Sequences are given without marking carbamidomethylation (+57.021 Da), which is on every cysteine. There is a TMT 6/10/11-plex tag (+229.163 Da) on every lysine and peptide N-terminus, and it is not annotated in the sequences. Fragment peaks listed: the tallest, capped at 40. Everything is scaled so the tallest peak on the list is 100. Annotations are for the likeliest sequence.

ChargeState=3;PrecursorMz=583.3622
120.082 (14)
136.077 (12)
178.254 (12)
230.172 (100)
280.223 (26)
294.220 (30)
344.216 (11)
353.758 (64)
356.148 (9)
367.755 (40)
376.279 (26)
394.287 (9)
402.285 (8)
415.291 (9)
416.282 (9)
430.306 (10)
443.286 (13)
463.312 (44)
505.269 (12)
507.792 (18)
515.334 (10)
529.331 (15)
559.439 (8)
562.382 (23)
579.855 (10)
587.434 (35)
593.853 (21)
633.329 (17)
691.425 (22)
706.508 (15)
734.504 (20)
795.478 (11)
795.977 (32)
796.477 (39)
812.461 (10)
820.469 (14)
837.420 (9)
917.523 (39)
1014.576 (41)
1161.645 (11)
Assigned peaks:
120.082: imm(F)
230.172: tag ion
294.220: b1++
356.148: internal PEE
367.755: b2++
376.279: y1
416.282: b3++
463.312: y2
507.792: y7++
529.331: b5++
559.439: a1
562.382: y3
587.434: b1
593.853: b6++
691.425: y4
706.508: a2
734.504: b2
820.469: y5
917.523: y6
1014.576: y7
1161.645: y8
Ranked matches: {"KFPPEEVSK": 0.99}
Modifications: only the fixed ones | Chemical formula: C73[13C]12H137N14[15N]3O21 | Bonds covered: 8 of 8 | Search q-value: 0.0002 | From protein: Formate dehydrogenase, alpha subunit (Dhaf_1398, B8FNS9) | Position in protein: 474-482 | Organism: Desulfitobacterium hafniense | Precursor neutral mass: 1747.065 Da

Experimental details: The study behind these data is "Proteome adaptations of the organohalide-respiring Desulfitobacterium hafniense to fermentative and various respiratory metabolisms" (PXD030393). Species of origin: Desulfitobacterium hafniense DCB-2. Proteolysis was carried out with trypsin. Instrument = Orbitrap Fusion Lumos; fragmentation = HCD.